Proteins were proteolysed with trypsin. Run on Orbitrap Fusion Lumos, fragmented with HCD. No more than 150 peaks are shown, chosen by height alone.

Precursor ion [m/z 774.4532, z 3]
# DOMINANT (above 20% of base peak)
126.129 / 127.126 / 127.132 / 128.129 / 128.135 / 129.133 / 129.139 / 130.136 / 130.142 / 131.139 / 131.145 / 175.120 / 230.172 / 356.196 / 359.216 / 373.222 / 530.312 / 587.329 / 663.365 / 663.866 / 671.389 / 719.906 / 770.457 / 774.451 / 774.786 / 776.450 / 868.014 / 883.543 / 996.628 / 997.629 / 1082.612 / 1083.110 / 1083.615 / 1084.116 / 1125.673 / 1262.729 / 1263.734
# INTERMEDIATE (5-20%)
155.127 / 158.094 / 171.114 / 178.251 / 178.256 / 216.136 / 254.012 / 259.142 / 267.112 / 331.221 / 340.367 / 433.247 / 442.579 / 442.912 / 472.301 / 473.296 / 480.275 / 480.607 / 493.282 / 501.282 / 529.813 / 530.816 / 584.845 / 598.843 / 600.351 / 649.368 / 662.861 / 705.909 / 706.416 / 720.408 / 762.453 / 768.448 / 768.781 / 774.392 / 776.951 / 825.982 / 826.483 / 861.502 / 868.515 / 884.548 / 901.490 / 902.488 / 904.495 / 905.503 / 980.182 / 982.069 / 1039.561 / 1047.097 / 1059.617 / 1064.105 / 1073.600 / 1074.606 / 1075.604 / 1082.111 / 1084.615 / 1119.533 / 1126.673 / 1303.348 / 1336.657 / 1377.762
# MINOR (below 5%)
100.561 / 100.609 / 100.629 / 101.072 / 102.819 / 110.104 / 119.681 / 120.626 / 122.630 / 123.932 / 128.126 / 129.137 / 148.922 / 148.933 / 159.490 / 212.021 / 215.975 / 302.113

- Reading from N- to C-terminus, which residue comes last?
  Arginine [R].

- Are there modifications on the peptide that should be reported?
  Yes, the following: a TMT 6/10/11-plex tag on the N-terminus and a TMT 6/10/11-plex tag on K4.

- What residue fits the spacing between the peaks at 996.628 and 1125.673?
  Gap 129.045: glutamate (E), residue mass 129.043.

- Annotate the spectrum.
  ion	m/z
y1 +R	175.12
y3 +PT	373.22
y4 +Q	501.28
y5 +V	600.35
y6 +A	671.39
y7 +V	770.46
y8 +L	883.54
y9 +L	996.63
y10 +E	1125.67
y11 +H	1262.73
y12 +D	1377.76
y13++ +K(+229.16)	868.01
y15++ +ID	982.07
b1 +(+229.16)-E	359.22
b2 +I	472.30
b3 +D	587.33
b5 +K(+229.16)D	1059.62
b5++	530.31
b6++ +H	598.84
b7++ +E	663.37
b8++ +L	719.91
b9++ +L	776.45
b10++ +V	825.98
b11++ +A	861.50
y1-NH3	158.09
y2-NH3	259.14
y3-NH3	356.20
a1	331.22
precursor-H2O+++	768.45
precursor-NH3+++	768.78
precursor+++	774.45
internal-VA	171.11
internal-HE	267.11
internal-DK(+229.16)	473.30
internal-HELL	493.28
Imm-Q	101.07
cleaved tag	230.17
tag reporter	126.13
tag reporter	127.13
tag reporter	127.13
tag reporter	128.13
tag reporter	128.13
tag reporter	128.14
tag reporter	129.13
tag reporter	129.14
tag reporter	129.14
tag reporter	130.14
tag reporter	130.14
tag reporter	131.14
tag reporter	131.15
b5++ isotope	530.82
b7++ isotope	663.87
b8++ isotope	720.41
precursor+++ isotope	774.79
b9++ isotope	776.95
b10++ isotope	826.48
y13++ isotope	868.52
y8 isotope	884.55
y9 isotope	997.63
y10 isotope	1126.67
y11 isotope	1263.73

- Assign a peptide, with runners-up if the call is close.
  * (+229.16)-EIDK(+229.16)DHELLVAVQPTR, probability 0.99

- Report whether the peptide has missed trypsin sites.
  Yes: after K4 (1 in all).

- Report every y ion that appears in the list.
  y1, y3, y4, y5, y6, y7, y8, y9, y10, y11, y12, y13 and y15.